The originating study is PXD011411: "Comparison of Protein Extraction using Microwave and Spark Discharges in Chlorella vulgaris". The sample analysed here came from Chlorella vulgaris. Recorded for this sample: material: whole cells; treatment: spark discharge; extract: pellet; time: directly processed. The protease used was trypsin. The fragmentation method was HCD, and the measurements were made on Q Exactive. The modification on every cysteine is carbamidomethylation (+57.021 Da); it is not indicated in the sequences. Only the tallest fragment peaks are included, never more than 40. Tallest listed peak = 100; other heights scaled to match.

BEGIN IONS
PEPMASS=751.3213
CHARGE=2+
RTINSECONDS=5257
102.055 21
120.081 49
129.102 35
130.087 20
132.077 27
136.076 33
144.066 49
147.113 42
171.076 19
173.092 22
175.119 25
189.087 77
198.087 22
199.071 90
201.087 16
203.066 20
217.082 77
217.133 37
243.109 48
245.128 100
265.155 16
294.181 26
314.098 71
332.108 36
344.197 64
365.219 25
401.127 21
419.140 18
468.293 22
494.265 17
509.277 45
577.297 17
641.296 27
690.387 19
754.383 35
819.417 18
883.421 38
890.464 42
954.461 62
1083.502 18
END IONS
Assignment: DTDSEAELM[Oxidation]EAFK
Probability correct: 99%
Monoisotopic mass: 1500.6290 Da
Mass error: -0.6 ppm
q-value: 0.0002
Source protein: Calmodulin (D9Q98_005101, A0A9D4TNT3)
Position in protein: 43-55
Species: Chlorella vulgaris
Measured neutral mass: 1500.628 Da
Residues the ladder does not order: D1-T2
Annotation:
Imm-E	102.055
Imm-F	120.081
y_1-18	129.102
y_1-17	130.087
y_1	147.113
EA-28 internal	173.092
a_2	189.087
b_2-18	199.071
EA internal	201.087
DS internal	203.066
b_2	217.082
y_2	294.181
b_3-18	314.098
b_3	332.108
y_3	365.219
b_4-18	401.127
b_4	419.140
y_4	494.265
y_5-64	577.297
y_5	641.296
y_6-64	690.387
y_6	754.383
y_7	883.421
y_8-64	890.464
y_8	954.461
y_9	1083.502